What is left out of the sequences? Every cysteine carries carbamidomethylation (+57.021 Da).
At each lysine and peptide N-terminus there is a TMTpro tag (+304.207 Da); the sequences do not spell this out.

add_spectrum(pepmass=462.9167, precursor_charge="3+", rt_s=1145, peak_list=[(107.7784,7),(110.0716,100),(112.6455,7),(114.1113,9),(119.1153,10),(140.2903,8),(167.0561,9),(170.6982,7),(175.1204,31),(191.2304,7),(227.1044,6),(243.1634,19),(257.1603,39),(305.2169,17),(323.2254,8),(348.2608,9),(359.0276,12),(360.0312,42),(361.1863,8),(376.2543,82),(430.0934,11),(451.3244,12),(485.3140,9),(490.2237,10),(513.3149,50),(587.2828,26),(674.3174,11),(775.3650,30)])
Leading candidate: AHVTSPEADR
P(correct): 0.99
Other contenders: none close
Modified residues: only the fixed ones
Calculated mass: 1385.7224 Da
Cleavages seen: 7 of 9
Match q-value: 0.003
From protein: Nesprin-2 (Syne2, Q6ZWQ0)
Location: 6672-6681
Measured neutral mass: 1385.728 Da
Order taken from the database: P6-E7, A8-D9
Marked peaks:
- y1, 175.1204
- y3, 361.1863
- y5, 587.2828
- y6, 674.3174
- y7, 775.3650
- b1, 376.2543
- b2, 513.3149
- b2^2, 257.1603
- a1, 348.2608
- internal PE, 227.1044
- H immonium, 110.0716
- cleaved tag, 305.2169

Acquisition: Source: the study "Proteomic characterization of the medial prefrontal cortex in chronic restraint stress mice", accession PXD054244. The sample is from Mus musculus. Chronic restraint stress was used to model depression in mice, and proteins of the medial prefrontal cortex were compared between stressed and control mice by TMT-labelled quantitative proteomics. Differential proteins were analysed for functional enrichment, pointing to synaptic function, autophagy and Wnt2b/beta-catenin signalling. Experimental condition: material: medial prefrontal cortex. The proteins had been digested by trypsin. What were the spectra measured on? Orbitrap Fusion Lumos.